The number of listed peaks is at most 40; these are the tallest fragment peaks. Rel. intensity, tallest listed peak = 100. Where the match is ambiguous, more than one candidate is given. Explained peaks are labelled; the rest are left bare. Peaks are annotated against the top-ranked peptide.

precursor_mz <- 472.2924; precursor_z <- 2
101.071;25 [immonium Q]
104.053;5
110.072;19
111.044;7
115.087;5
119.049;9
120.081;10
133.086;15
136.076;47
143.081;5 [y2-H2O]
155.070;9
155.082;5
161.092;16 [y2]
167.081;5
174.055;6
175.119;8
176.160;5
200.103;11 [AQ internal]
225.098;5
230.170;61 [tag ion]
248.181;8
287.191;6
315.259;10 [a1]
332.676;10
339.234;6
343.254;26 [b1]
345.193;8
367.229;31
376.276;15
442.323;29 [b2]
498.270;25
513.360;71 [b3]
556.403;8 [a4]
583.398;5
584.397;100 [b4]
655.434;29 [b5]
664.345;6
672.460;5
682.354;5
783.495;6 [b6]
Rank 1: [TMT6plex]-LVAAAQAA
Est. probability: 99%
Modified residues: a TMT 6/10/11-plex tag on the N-terminus
Monoisotopic mass: 942.5701 Da
Share of listed intensity explained: 58%
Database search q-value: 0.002
From protein: Albumin (ALB, P49822)
Termini: one end was not made by the enzyme
Residues whose order the peaks leave open: none

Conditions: Derived from Canis lupus familiaris. The sample: material: blood plasma. Digestion enzyme: trypsin. What were the spectra measured on? Q Exactive Plus.